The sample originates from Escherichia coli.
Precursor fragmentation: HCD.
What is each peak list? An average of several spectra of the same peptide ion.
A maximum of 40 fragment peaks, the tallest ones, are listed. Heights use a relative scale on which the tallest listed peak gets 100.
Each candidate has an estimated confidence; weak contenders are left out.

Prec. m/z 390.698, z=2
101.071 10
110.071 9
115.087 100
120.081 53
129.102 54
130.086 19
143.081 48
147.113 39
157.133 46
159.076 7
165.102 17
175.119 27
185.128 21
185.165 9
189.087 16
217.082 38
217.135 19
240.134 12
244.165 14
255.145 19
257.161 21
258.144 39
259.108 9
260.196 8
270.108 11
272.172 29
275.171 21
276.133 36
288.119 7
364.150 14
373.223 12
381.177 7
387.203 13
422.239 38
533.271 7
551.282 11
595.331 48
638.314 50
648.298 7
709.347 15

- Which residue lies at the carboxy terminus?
  Lysine (K).

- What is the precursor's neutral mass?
  It comes to 779.381 Da, via (m/z − 1.00728) × 2.

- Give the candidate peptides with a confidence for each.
  AASEFQK - 0.99

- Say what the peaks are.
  {"a2": 115.087, "y1-H2O": 129.102, "F immonium": 120.081, "y5": 638.314, "b2": 143.081, "y2-NH3": 258.144, "y1": 147.113, "SE internal": 217.082, "y3": 422.239, "FQ internal": 276.133, "y2-H2O": 257.161, "y2": 275.171, "y1-NH3": 130.086, "SE-CO internal": 189.087, "y6": 709.347, "SEF internal": 364.150, "ASE-H2O internal": 270.108, "y4": 551.282, "Q immonium": 101.071, "ASE internal": 288.119, "AS internal": 159.076, "y4-H2O": 533.271}

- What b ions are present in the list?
  b2.

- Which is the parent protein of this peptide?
  CTP synthase (pyrG, P0A7E5), residues 535 to 541.

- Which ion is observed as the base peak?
  At m/z 115.087 the ion is a2, which denotes the first 2 residues (AA), charge 1+, minus CO.